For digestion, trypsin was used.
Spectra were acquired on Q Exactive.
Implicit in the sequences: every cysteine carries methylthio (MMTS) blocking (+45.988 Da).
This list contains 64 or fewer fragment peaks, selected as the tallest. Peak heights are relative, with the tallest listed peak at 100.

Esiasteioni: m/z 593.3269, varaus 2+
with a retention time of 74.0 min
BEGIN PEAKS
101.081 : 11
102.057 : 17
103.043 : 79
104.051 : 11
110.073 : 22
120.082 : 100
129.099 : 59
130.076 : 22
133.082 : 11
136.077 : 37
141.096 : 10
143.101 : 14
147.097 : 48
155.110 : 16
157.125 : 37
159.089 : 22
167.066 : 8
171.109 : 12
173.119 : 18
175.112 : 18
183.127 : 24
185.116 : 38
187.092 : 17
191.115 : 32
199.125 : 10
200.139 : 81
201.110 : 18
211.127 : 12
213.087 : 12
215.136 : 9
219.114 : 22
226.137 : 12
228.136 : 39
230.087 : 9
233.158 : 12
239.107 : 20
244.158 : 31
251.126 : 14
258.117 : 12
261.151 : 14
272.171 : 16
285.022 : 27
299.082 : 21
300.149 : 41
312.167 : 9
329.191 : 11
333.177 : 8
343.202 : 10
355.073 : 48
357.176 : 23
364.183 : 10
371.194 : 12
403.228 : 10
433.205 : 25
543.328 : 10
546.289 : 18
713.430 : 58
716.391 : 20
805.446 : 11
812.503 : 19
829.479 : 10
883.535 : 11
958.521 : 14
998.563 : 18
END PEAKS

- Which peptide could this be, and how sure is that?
  NIEIGIIGNDK [0.99]

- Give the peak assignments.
  433.205 y4 | 546.289 y5 +I | 716.391 y7 +GI | 829.479 y8 +I | 958.521 y9 +E | 228.136 b2 +NI | 357.176 b3 +E | 200.139 a2 | 102.057 Imm-E
Another precursor seems to contribute: LADAVGLTLGPR, charge 2, m/z 591.84; its peaks: 272.171 y2 | 329.191 y3 | 371.194 b4 | 543.328 y5 | 713.430 y7 | 812.503 y8 | 883.535 y9 | 998.563 y10